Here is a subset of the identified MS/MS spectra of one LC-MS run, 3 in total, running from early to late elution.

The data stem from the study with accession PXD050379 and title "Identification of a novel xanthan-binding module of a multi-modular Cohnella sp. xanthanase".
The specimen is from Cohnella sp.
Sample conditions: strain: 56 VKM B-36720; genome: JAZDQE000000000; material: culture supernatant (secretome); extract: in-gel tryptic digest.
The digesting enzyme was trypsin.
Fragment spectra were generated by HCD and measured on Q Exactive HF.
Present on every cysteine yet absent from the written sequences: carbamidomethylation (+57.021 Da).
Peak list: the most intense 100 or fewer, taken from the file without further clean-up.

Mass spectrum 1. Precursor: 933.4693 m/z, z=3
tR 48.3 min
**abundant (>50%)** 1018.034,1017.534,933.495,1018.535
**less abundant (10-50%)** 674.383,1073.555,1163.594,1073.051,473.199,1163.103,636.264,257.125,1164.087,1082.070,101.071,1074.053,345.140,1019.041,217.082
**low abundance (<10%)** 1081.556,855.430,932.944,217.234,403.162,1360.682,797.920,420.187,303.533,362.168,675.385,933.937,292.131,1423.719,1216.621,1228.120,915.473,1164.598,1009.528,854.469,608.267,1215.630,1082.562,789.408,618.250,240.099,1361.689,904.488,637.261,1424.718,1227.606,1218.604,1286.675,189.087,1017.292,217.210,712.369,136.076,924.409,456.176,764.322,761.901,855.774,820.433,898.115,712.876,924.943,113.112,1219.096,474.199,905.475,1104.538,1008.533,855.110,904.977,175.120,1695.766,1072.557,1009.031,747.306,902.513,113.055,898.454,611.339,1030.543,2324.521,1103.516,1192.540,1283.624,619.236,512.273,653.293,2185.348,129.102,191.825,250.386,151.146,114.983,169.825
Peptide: SEQQYQPETLAVHAGQQIDPTTLSR isolated at M+1, secure
Fragment matches: 1018.03 -> y19++ isotope | 1017.53 -> y19++ | 1018.54 -> y19++ 2nd isotope | 674.38 -> y6 | 1073.56 -> y20-NH3++ isotope | 1073.05 -> y20-NH3++ | 473.20 -> b4 | 1163.10 -> y21++ | 636.26 -> b5 | 257.13 -> int. QQ | 101.07 -> imm. Q | 1074.05 -> y20-NH3++ 2nd isotope | 345.14 -> b3 | 1019.04 -> y19++ 3rd isotope | 217.08 -> b2 | 1081.56 -> y20++ | 420.19 -> int. QQY | 675.39 -> y6 isotope | 292.13 -> int. QY | 1423.72 -> y13 | 1009.53 -> y19-H2O++ 2nd isotope | 608.27 -> a5 | 1215.63 -> y11 | 789.41 -> y7 | 618.25 -> b5-H2O | 904.49 -> y17++ | 637.26 -> b5 isotope | 1424.72 -> y13 isotope | 1218.60 -> y22-NH3++ | 1286.68 -> y12 | 189.09 -> a2 | 712.37 -> y13++ | 136.08 -> imm. Y | 456.18 -> b4-NH3 | 764.32 -> b6 | 761.90 -> y14++ | 712.88 -> y13++ isotope | 1219.10 -> y22-NH3++ isotope | 474.20 -> b4 isotope | 1008.53 -> y19-H2O++ | 175.12 -> y1 | 1072.56 -> y20-H2O++ | 1009.03 -> y19-H2O++ isotope | 747.31 -> b6-NH3 | 611.34 -> int. PETLAV | 1030.54 -> y9 | 619.24 -> b5-NH3 | 512.27 -> int. PETLA

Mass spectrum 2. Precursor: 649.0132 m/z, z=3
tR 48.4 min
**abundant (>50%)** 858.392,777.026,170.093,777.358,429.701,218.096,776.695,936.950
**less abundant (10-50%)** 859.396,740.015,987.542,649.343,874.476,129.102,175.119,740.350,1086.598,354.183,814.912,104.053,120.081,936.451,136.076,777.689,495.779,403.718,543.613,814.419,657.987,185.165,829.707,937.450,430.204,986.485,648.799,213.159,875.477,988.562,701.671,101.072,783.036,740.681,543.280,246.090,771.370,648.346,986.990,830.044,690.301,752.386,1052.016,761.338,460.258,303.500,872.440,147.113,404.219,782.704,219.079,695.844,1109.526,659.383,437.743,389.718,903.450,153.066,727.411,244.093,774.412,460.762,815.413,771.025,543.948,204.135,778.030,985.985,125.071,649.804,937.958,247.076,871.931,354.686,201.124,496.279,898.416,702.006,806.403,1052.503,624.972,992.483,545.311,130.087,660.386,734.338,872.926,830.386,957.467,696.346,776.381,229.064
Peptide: KTGVNINFIVPAGNENEK isolated at M+1, probable
Fragment matches: 858.39 -> y8 | 429.70 -> y8++ | 859.40 -> y8 isotope | 874.48 -> b8 | 129.10 -> y1-H2O | 120.08 -> imm. F | 430.20 -> y8++ isotope | 875.48 -> b8 isotope | 690.30 -> y6 | 761.34 -> y7 | 147.11 -> y1 | 437.74 -> b8++ | 727.41 -> b7 | 130.09 -> y1-NH3 | 957.47 -> y9

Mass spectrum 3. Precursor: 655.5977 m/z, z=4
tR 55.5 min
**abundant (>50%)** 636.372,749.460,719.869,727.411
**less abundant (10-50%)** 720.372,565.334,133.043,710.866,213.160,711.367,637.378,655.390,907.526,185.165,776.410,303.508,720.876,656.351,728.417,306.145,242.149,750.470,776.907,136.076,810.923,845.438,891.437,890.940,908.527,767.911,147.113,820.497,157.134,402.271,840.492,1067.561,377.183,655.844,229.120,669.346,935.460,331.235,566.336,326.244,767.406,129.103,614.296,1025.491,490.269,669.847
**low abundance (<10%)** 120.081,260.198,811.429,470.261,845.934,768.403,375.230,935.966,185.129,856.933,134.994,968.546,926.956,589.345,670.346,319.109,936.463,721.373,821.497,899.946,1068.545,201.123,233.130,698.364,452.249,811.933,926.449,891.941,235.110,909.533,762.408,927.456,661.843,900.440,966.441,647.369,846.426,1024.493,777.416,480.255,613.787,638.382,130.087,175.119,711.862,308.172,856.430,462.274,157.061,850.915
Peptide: VLIFGHKNPDTDTICSAIAYAALK isolated at M+1, secure
Fragment matches: 636.37 -> y6 | 749.46 -> y7 | 719.87 -> b13++ | 720.37 -> b13++ isotope | 565.33 -> y5 | 133.04 -> imm. C(cam) | 710.87 -> b13-H2O++ | 213.16 -> b2 | 711.37 -> b13-H2O++ isotope | 637.38 -> y6 isotope | 907.53 -> y9 | 185.17 -> a2 | 776.41 -> b14++ | 720.88 -> b13++ 2nd isotope | 306.15 -> int. AYA | 750.47 -> y7 isotope | 776.91 -> b14++ isotope | 136.08 -> imm. Y | 891.44 -> b16-H2O++ isotope | 890.94 -> b16-H2O++ | 908.53 -> y9 isotope | 767.91 -> b14-H2O++ isotope | 147.11 -> y1 | 820.50 -> y8 | 157.13 -> int. AI-CO | 402.27 -> y4 | 1067.56 -> y10 | 377.18 -> int. AYAA | 669.35 -> b12++ | 935.46 -> b17++ | 331.24 -> y3 | 566.34 -> y5 isotope | 326.24 -> b3 | 767.41 -> b14-H2O++ | 129.10 -> y1-H2O | 669.85 -> b12++ isotope | 120.08 -> imm. F | 260.20 -> y2 | 375.23 -> y7++ | 935.97 -> b17++ isotope | 185.13 -> int. AI | 856.93 -> b15++ isotope | 926.96 -> b17-H2O++ isotope | 670.35 -> b12++ 2nd isotope | 319.11 -> int. CSA | 936.46 -> b17++ 2nd isotope | 721.37 -> b13++ 3rd isotope | 821.50 -> y8 isotope | 899.95 -> b16++ | 926.45 -> b17-H2O++ | 891.94 -> b16-H2O++ 2nd isotope | 235.11 -> int. AY | 909.53 -> y9 2nd isotope | 927.46 -> b17-H2O++ 2nd isotope | 900.44 -> b16++ isotope | 480.26 -> b13+++ | 638.38 -> y6 2nd isotope | 130.09 -> y1-NH3 | 711.86 -> b13-H2O++ 2nd isotope | 856.43 -> b15++